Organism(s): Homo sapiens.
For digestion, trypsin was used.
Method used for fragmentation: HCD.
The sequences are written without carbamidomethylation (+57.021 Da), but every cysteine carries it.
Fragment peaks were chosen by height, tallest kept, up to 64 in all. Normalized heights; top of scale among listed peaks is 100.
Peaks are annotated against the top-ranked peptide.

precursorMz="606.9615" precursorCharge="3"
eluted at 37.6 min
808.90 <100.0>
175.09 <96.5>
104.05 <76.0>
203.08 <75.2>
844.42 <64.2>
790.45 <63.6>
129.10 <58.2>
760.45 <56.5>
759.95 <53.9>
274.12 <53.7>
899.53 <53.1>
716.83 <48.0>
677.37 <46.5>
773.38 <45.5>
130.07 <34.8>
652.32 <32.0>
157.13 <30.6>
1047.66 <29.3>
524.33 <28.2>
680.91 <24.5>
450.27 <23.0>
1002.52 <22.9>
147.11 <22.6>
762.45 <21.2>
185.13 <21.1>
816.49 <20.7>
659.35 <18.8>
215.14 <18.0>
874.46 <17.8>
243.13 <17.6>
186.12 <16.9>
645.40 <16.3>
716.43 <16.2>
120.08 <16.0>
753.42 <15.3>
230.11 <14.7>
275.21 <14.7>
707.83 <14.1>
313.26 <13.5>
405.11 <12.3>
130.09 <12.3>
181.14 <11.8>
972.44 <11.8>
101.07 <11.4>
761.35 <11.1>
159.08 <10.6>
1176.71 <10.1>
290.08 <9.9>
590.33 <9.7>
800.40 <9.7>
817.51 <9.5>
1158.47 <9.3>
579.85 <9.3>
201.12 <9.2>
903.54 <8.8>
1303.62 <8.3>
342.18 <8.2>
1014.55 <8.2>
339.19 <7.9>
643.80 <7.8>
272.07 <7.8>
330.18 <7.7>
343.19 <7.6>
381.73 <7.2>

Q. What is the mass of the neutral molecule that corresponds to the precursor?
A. 1817.863 Da [(m/z − 1.00728) × 3].

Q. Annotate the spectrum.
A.
y1	147.11
y2	275.21
y7	899.53
y7++	450.27
y8	1014.55
y10	1303.62
y10++	652.32
y11++	716.83
y12++	773.38
y13++	808.90
y14++	844.42
b2	203.08
b3	274.12
y1-H2O	129.10
y1-NH3	130.09
y10-NH3++	643.80
y11-H2O++	707.83
a2	175.09
internal AL-CO	157.13
internal AL	185.13
internal LE-CO	215.14
internal LE	243.13
internal EC-H2O	272.07
internal EC	290.08
internal CED	405.11
internal PERELK	753.42
imm. M	104.05

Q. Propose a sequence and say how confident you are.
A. MAALECEDPERELKK
Chance of being right: 0.99

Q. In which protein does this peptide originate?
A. Leukocyte receptor cluster member 8 (LENG8, Q96PV6), residues 495 to 509.

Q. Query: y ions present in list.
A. y1, y2, y7, y8, y10, y11, y12, y13 and y14.

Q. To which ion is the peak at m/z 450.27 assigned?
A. The peak at m/z 450.27 is the ion y7++, which here means the last 7 residues (PERELKK), charge 2+.